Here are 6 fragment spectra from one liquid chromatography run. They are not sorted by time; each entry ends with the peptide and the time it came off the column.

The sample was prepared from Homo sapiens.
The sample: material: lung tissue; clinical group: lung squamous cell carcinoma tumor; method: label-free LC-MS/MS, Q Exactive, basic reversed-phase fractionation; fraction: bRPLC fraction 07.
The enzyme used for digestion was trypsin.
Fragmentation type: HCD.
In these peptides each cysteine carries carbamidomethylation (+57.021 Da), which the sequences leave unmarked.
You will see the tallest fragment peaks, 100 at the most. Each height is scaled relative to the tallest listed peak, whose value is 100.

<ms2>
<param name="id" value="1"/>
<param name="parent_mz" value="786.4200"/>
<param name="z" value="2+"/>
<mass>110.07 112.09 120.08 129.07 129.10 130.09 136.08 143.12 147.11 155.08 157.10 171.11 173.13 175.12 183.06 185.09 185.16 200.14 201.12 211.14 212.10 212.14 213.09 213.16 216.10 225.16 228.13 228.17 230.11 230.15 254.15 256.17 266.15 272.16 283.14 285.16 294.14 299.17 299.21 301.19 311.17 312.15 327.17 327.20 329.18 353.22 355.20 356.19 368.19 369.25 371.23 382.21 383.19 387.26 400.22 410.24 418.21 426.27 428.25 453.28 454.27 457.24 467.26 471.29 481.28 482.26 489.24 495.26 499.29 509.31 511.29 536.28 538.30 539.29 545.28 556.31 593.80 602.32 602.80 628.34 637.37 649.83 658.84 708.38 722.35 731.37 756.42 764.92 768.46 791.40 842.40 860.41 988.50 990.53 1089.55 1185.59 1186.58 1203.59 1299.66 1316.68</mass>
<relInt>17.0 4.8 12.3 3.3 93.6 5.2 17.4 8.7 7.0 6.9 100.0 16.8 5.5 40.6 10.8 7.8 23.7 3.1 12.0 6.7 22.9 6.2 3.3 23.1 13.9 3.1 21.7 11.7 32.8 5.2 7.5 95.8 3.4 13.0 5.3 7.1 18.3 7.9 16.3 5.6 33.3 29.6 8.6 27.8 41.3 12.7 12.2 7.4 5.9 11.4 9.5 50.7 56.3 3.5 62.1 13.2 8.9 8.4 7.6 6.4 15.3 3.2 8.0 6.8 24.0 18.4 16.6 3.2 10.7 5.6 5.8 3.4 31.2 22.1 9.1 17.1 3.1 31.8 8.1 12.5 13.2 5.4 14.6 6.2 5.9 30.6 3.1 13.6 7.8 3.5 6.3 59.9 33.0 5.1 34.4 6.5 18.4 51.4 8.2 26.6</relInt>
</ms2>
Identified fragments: {"157.10": "b1", "256.17": "b2", "129.10": "a1", "860.41": "y7", "1203.59": "y10", "329.18": "int LNT", "175.12": "y1", "1089.55": "y9", "311.17": "int LNT-H2O", "988.50": "y8", "731.37": "y6", "327.20": "int VLN", "1316.68": "y11", "185.16": "int VL-CO", "213.16": "int VL", "228.13": "int LN", "1186.58": "y10-NH3", "489.24": "y4", "658.84": "y11 2+", "216.10": "int NT", "228.17": "a2", "369.25": "b3", "545.28": "y9 2+", "418.21": "y3", "1299.66": "y11-NH3", "299.17": "int LAN", "428.25": "int VLNT", "1185.59": "y10-H2O", "842.40": "y7-H2O", "212.14": "int TK-H2O", "708.38": "y12 2+", "649.83": "y11-H2O 2+", "230.15": "int TK", "112.09": "immonium R-NH3", "536.28": "y9-H2O 2+", "200.14": "int LN-CO"}
Peptide: (+43.01)-LVLNTKEELANER
Chance of being right: 0.99
Elution time: 32.6 minutes

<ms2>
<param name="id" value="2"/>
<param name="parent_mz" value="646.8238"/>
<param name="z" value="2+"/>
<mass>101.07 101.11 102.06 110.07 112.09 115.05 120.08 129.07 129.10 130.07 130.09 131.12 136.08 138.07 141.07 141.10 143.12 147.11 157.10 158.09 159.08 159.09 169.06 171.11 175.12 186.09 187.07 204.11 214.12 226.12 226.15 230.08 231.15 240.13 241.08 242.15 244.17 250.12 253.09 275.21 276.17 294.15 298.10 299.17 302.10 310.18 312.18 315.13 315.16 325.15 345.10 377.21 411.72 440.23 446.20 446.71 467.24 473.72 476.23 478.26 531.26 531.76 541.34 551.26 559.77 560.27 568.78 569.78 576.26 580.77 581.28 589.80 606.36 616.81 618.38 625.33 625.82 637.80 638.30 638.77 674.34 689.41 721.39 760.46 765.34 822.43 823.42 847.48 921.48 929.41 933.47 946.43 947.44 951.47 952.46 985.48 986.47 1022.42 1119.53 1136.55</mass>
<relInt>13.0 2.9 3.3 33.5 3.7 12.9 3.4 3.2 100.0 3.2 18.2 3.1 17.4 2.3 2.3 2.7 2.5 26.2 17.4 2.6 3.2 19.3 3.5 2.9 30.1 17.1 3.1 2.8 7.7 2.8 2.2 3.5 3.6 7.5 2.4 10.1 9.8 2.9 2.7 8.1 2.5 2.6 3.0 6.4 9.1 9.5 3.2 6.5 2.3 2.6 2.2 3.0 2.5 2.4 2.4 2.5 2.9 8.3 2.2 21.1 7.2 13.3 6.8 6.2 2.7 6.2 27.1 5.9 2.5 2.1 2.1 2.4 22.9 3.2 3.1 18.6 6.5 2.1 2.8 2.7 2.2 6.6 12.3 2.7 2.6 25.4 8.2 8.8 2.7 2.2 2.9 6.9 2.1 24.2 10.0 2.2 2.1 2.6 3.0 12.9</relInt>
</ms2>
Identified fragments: {"129.10": "a1", "175.12": "y1", "568.78": "y10 2+", "822.43": "y7", "951.47": "y8", "606.36": "y5", "478.26": "y4", "157.10": "b1", "186.09": "int GQ", "531.76": "y9-NH3 2+", "101.07": "immonium Q", "1136.55": "y10", "721.39": "y6", "214.12": "b2", "531.26": "y9-H2O 2+", "315.13": "int GQE", "551.26": "b10-NH3 2+", "560.27": "y10-NH3 2+", "112.09": "immonium R-NH3", "102.06": "immonium E", "1119.53": "y10-NH3", "377.21": "y3", "467.24": "y8-H2O 2+", "101.11": "immonium K", "933.47": "y8-H2O", "559.77": "b10 2+", "158.09": "y1-NH3", "325.15": "b3-NH3", "276.17": "y2", "411.72": "y7 2+"}
Peptide: (+43.01)-IGQETDKTTTR
Chance of being right: 0.99
Elution time: 17.4 minutes

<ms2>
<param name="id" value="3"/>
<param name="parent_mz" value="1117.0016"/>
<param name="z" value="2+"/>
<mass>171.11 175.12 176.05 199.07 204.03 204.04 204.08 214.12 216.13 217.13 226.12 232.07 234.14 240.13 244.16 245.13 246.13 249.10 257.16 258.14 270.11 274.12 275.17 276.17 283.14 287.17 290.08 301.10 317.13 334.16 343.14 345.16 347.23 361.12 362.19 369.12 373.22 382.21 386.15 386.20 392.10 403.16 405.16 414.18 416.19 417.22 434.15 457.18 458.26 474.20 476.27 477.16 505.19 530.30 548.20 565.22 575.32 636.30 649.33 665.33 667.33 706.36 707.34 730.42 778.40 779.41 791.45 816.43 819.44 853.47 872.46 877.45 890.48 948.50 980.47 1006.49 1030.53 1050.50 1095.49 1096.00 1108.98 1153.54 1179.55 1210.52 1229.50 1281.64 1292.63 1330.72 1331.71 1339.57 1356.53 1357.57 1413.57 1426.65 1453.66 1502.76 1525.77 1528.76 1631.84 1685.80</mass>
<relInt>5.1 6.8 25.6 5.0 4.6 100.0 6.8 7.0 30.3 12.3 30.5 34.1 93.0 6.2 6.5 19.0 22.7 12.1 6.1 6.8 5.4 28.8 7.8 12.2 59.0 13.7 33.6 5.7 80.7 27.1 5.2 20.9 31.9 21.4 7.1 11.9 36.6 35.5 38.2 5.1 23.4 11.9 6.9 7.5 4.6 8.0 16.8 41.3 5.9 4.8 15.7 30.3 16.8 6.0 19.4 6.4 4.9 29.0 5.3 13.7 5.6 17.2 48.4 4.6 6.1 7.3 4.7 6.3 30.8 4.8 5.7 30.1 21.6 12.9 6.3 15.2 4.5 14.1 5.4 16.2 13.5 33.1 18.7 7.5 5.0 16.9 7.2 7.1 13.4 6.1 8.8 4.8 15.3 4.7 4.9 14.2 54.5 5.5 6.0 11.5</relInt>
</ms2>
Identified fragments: {"204.04": "b1", "234.14": "y2", "317.13": "b2", "1525.77": "y13", "707.34": "y6", "373.22": "int PFK", "232.07": "int CA", "290.08": "int CE", "1153.54": "y10", "347.23": "y3", "216.13": "y2-H2O", "477.16": "b3", "877.45": "y8", "636.30": "y5", "274.12": "int LC", "176.05": "a1", "392.10": "int CAC", "246.13": "int LC-CO", "361.12": "int ACE", "345.16": "int LCA", "548.20": "b4", "245.13": "int PF", "706.36": "y12-NH3 2+", "1281.64": "y11", "505.19": "int LCAC", "476.27": "y4", "1413.57": "b11", "1006.49": "y9", "217.13": "int PF-CO", "276.17": "int FK", "403.16": "int CEI", "1685.80": "y14", "405.16": "int CPF", "204.08": "int CA-CO", "458.26": "y4-H2O", "171.11": "int GI", "474.20": "int IACE"}
Peptide: (+43.01)-CLCACPFKFEGIACEISK
Chance of being right: 0.99
Elution time: 53.4 minutes

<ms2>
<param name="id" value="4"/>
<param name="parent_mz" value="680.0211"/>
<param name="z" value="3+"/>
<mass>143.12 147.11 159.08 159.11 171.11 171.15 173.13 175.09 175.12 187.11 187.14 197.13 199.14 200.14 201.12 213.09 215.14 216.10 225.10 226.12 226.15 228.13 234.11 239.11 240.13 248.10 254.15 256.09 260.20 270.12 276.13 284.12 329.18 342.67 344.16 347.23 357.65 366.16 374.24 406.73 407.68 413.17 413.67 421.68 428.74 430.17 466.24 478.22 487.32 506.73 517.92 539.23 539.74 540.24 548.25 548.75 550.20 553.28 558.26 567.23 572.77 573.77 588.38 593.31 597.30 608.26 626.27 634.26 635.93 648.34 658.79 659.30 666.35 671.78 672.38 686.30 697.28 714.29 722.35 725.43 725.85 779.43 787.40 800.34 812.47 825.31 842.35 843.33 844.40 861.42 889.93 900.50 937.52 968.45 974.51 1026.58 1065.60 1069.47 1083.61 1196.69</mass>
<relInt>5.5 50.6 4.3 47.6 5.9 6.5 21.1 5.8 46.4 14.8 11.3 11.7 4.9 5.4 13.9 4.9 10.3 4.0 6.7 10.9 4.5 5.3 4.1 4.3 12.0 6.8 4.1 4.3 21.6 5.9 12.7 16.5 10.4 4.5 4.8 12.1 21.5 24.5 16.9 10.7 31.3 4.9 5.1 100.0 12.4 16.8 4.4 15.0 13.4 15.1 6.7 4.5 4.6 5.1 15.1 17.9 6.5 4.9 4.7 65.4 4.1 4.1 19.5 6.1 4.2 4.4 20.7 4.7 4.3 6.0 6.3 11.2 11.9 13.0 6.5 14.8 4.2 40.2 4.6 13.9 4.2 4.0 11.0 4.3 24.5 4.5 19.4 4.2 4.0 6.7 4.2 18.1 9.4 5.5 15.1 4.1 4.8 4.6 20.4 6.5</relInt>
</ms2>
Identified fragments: {"421.68": "b6 2+", "567.23": "b4", "147.11": "y1", "714.29": "b5", "812.47": "y7", "260.20": "y2", "357.65": "b5 2+", "173.13": "int LS-CO", "1083.61": "y10", "588.38": "y5", "842.35": "b6", "548.75": "b9-NH3 2+", "374.24": "y3", "430.17": "b3", "284.12": "b4 2+", "506.73": "b8 2+", "548.25": "b9-H2O 2+", "478.22": "b7 2+", "686.30": "a5", "725.43": "y6", "201.12": "int LS", "487.32": "y4", "276.13": "int FQ", "197.13": "int TL-H2O", "187.14": "int TL-CO", "406.73": "y7 2+", "329.18": "int TLN", "215.14": "int TL", "225.10": "int SH", "550.20": "b4-NH3", "1196.69": "y11", "171.11": "int LG", "143.12": "int LG-CO", "200.14": "int LN-CO", "228.13": "int LN", "413.67": "b6-NH3 2+ 13C", "413.17": "b6-NH3 2+", "1065.60": "y10-H2O", "539.23": "a4", "825.31": "b6-NH3", "466.24": "int HTLN", "159.08": "int GT", "239.11": "int HT", "725.85": "b12 2+", "697.28": "b5-NH3", "889.93": "b15 2+", "1026.58": "y9"}
Peptide: (+43.01)-DRDHFQLGTLSHTLNIK
Chance of being right: 0.99
Elution time: 32.3 minutes

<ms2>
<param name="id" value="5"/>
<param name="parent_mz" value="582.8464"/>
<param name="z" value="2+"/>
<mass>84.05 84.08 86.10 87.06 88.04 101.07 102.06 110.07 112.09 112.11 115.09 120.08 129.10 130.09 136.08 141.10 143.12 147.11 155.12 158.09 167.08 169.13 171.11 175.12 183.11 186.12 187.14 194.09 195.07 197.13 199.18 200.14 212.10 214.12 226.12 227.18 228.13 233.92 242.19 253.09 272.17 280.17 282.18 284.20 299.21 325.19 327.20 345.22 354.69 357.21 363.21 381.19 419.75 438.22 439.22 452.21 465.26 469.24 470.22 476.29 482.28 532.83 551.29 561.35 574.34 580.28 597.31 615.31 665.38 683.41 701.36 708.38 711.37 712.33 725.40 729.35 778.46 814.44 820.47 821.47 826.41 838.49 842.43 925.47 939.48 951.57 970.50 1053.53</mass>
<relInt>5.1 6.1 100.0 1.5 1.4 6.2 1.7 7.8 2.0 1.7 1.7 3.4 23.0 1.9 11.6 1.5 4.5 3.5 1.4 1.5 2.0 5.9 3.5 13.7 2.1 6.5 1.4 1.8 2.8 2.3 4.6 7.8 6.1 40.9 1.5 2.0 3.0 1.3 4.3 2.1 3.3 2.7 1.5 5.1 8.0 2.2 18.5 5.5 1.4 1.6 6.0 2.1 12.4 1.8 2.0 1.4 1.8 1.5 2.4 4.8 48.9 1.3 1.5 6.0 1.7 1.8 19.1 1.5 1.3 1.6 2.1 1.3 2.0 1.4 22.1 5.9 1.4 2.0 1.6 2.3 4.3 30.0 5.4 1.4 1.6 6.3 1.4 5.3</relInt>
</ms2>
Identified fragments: {"86.10": "immonium L/I", "482.28": "y4", "214.12": "b2", "838.49": "y7", "725.40": "y6", "597.31": "y5", "327.20": "b3", "175.12": "y1", "419.75": "y7 2+", "299.21": "a3", "110.07": "immonium H", "186.12": "a2", "951.57": "y8", "84.08": "immonium K-NH3", "363.21": "y6 2+", "345.22": "y3", "476.29": "y8 2+", "199.18": "int LI-CO", "143.12": "int GI-CO", "242.19": "int LK", "171.11": "int GI", "821.47": "y7-NH3", "253.09": "int DH", "381.19": "int KDH", "227.18": "int LI", "112.09": "immonium R-NH3", "580.28": "y5-NH3", "465.26": "y4-NH3", "574.34": "precursor-NH3 2+", "820.47": "b7", "357.21": "int LKD", "683.41": "b6", "158.09": "y1-NH3", "88.04": "immonium D", "354.69": "y6-NH3 2+", "708.38": "y6-NH3", "532.83": "y9 2+"}
Peptide: (+43.01)-GLILKDHGIR
Chance of being right: 0.99
Elution time: 21.2 minutes

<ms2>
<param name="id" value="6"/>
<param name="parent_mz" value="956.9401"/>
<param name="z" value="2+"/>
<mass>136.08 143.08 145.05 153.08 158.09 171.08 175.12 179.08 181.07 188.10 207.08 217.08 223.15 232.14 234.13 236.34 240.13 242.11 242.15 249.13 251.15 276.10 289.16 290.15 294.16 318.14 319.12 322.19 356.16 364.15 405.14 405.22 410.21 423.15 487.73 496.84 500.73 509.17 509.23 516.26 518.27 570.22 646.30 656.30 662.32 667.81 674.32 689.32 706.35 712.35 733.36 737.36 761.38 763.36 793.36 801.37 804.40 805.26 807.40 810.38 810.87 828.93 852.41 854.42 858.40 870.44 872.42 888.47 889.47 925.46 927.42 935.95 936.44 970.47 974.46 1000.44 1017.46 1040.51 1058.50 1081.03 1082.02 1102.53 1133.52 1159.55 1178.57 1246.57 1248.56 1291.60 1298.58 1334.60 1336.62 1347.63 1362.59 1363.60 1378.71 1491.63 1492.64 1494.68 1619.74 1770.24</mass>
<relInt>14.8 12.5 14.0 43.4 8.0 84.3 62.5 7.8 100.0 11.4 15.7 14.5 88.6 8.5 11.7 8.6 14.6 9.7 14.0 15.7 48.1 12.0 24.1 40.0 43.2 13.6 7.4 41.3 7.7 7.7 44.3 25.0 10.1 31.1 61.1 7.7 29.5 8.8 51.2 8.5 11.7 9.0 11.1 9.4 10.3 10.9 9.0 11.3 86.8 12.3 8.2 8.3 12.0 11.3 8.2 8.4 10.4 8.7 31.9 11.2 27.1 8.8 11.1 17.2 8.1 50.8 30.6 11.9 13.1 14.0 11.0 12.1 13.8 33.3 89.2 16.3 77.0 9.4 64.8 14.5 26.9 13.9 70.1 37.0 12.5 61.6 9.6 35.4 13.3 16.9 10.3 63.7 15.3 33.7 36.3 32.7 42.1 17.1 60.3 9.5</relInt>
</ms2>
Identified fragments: {"181.07": "b1", "706.35": "y6", "1133.52": "y9", "175.12": "y1", "1619.74": "y13", "153.08": "a1", "294.16": "b2", "1492.64": "y12 13C", "322.19": "y2", "970.47": "y8", "1491.63": "y12", "807.40": "y7", "405.22": "b3-NH3", "1362.59": "y11", "136.08": "immonium Y", "689.32": "y6-NH3", "810.38": "y13 2+", "1248.56": "y10", "801.37": "y13-H2O 2+", "858.40": "y14-NH3 2+", "158.09": "y1-NH3"}
Peptide: (+43.01)-HIKENDYYTPTGEFR
Chance of being right: 0.90
Elution time: 22.2 minutes